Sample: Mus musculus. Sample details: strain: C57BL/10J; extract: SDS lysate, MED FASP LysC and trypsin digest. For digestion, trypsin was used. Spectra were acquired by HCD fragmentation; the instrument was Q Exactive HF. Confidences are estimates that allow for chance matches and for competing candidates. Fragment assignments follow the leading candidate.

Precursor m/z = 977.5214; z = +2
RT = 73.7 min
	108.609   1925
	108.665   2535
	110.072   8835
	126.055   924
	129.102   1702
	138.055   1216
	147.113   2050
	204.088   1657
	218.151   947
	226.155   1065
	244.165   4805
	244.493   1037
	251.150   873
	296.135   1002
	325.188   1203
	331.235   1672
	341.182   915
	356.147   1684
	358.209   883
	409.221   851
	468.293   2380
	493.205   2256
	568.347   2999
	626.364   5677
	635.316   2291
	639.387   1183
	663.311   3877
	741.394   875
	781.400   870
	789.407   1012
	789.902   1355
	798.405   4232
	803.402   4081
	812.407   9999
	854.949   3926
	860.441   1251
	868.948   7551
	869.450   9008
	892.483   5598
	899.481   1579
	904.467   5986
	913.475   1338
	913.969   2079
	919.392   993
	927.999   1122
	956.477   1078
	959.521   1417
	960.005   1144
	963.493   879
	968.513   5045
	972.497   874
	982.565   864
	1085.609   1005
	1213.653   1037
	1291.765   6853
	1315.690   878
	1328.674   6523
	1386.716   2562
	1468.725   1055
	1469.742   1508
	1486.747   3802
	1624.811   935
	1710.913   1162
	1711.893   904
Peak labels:
imm. H	110.072
y1-H2O	129.102
y1	147.113
y2	218.151
internal HI	251.150
internal GTH	296.135
y3	331.235
internal GTHI	409.221
y4	468.293
y6	626.364
y7	741.394
b15-H2O 2+	803.402
b15 2+	812.407
b16-NH3 2+	860.441
b16 2+	868.948
b16 2+ isotope	869.450
b8	899.481
b17 2+	904.467
y9	968.513
b11	1213.653
b12	1328.674
b14-H2O	1468.725
b14	1486.747
Match: GGPRVWFVSNIDGTHIAK (probable, 90%)
PTMs: none; Molecular formula: C89H136N26O24; Calculated mass: 1953.0221 Da; Precursor mass error: +3.2 ppm; Explained intensity: 52%; Backbone bonds with an ion: 8 of 17; Stretches of unproven order: G1-V8, N10-I11, G13-T14